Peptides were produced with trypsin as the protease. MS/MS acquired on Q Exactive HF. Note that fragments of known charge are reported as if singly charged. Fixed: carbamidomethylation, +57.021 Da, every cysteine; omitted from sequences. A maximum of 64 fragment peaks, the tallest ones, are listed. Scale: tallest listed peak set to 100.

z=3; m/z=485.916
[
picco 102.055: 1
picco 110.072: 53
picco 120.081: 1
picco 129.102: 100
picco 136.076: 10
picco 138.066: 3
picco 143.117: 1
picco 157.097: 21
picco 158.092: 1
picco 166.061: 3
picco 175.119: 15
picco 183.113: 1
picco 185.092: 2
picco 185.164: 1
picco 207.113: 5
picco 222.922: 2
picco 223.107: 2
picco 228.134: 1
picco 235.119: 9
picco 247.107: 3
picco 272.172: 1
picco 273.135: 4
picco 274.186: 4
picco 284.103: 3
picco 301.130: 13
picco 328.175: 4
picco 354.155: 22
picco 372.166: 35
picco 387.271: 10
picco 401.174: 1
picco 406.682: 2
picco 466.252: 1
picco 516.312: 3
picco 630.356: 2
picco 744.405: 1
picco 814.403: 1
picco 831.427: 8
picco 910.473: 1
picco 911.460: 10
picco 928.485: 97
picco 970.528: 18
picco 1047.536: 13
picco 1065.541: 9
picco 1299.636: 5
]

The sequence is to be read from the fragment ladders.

The precursor's neutral mass is 1454.726 Da, given m/z 485.916 and charge 3+.

Stepping through the y ions from the C-terminus, beginning from water plus a proton (19.018):
y1 175.119: +156.101 = R
y2 274.186: +99.067 = V
y3 387.271: +113.085 = L/I
y4 516.312: +129.041 = E
y5 630.356: +114.044 = N
y6 744.405: +114.049 = N
y7 831.427: +87.022 = S
y8 928.485: +97.058 = P
y9 1065.541: +137.056 = H
y11 1299.636: +234.095 = a gap that could be A + Y, or F + S, or H + P
Step from the final y ion to the whole peptide (MH+): 156.10 = a gap that could be R, or G + V

Reading from the N-terminal end, the b series starts at a proton (1.007):
b 157.097: +156.090 = a gap that could be R, or G + V
b 228.134: +71.037 = A

Joining the ladders at b 228.134 and y 1065.541: 163.07 = Y

So far the sequence reads [156.090]AYHPSNNELVR, with masses in place of the unread parts. L = Leu or Ile.

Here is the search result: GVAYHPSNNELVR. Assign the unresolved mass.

Gap 156.090 -> GV (156.090)
Calculated mass 1454.727 Da; observed 1454.726 Da.

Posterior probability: 0.99
Assignments: 102.06 Imm-E; 110.07 Imm-H; 129.10 a2; 136.08 Imm-Y; 157.10 b2; 158.09 y1-NH3; 175.12 y1; 185.09 int. PS; 228.13 b3; 235.12 int. HP; 273.14 int. YH-CO; 274.19 y2; 301.13 int. YH; 372.17 int. AYH; 387.27 y3; 516.31 y4; 630.36 y5; 744.41 y6; 814.40 y7-NH3; 831.43 y7; 910.47 y8-H2O; 911.46 y8-NH3; 928.49 y8; 1047.54 y9-H2O; 1065.54 y9; 1299.64 y11